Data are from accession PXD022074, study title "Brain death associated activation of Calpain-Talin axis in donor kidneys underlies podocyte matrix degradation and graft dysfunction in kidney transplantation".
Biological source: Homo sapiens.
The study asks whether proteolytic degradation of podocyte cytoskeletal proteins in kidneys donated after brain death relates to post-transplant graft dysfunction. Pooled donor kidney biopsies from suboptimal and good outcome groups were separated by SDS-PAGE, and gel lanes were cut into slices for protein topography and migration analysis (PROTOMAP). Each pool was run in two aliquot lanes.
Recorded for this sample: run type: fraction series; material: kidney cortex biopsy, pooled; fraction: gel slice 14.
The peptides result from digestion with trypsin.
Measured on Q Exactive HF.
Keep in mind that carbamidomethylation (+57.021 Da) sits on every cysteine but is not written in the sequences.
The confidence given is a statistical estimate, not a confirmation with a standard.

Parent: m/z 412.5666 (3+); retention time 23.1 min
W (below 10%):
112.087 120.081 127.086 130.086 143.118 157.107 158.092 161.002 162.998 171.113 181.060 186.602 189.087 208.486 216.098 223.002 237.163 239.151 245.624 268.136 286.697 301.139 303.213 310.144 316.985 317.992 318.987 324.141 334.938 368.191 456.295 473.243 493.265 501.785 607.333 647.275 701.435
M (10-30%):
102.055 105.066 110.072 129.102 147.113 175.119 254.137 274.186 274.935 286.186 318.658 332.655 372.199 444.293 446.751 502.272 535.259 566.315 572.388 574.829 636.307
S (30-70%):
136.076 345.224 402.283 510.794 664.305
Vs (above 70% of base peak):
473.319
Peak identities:
ion	m/z
y(1) +K	147.113
y(2) +R	303.213
y(3) +V	402.283
y(4) +A	473.319
y(4)²⁺	237.163
y(5) +V	572.388
y(5)²⁺	286.697
y(6) +E	701.435
y(8)²⁺ +RY	510.794
y(9)²⁺ +Q	574.829
b(2) +SQ	216.098
b(3) +R	372.199
b(3)²⁺	186.602
b(4) +Y	535.259
b(4)²⁺	268.136
b(5) +E	664.305
b(5)²⁺	332.655
y(1)-H2O	129.102
y(1)-NH3	130.086
y(2)-NH3	286.186
y(4)-NH3	456.295
y(9)-NH3²⁺	566.315
b(5)-NH3	647.275
b(5)-NH3²⁺	324.141
a(5)	636.307
internal-VA-CO	143.118
internal-VA	171.113
imm. E	102.055
imm. R-NH3	112.087
imm. Y	136.076
Sequence: SQRYEVAVRK
Certainty: 0.99
PTMs: none
Molecular formula: C53H90N18O16
Mass error: -0.2 ppm
Explained intensity: 66%
Backbone bonds with an ion: 9 of 9
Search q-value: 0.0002
Source protein: Peroxisomal acyl-coenzyme A oxidase 1 (ACOX1, Q15067)
Residues: 57-66
Neutral mass: 1234.678 Da
Residues whose order the peaks leave open: none